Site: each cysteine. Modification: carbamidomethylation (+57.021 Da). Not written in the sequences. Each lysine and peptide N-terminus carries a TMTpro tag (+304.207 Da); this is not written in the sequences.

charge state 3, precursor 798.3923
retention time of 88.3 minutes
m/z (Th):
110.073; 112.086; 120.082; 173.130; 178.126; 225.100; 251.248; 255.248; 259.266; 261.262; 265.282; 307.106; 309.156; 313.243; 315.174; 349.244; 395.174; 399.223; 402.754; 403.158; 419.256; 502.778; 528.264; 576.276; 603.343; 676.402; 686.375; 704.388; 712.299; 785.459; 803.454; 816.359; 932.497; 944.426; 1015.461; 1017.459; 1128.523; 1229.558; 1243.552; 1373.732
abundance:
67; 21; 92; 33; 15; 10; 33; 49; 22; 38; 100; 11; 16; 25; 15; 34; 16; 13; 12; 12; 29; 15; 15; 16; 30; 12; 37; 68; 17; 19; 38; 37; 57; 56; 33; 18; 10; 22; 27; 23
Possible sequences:
- NPSTVEAFDLAQSNSEHSR, 99%
Modified residues: only the fixed ones
Calculated monoisotopic mass: 2392.1580 Da
Mass error: -1.2 ppm
Matched intensity: 53%
Cleavages seen: 10 of 18
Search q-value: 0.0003
Precursor neutral mass: 2392.155 Da
Residues the ladder does not order: P2-S3, A7-F8, S13-R19
Assignments: 816.36 [y7] | 944.43 [y8] | 1015.46 [y9] | 1128.52 [y10] | 1243.55 [y11] | 419.26 [b1] | 603.34 [b3] | 704.39 [b4] | 803.45 [b5] | 932.50 [b6] | 712.30 [y6-NH3] | 686.38 [b4-H2O] | 785.46 [b5-H2O] | 110.07 [immonium H] | 112.09 [immonium R-NH3] | 120.08 [immonium F]

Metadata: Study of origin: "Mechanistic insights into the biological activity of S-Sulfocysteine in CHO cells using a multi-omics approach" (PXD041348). Taxonomy: Cricetulus griseus. The sample: run type: fraction series; strain: CHO-K1 GS; material: cells; extract: tryptic peptides, high pH reversed-phase fraction; fraction: fraction 2. Digestion protease: trypsin. Acquired on timsTOF Pro.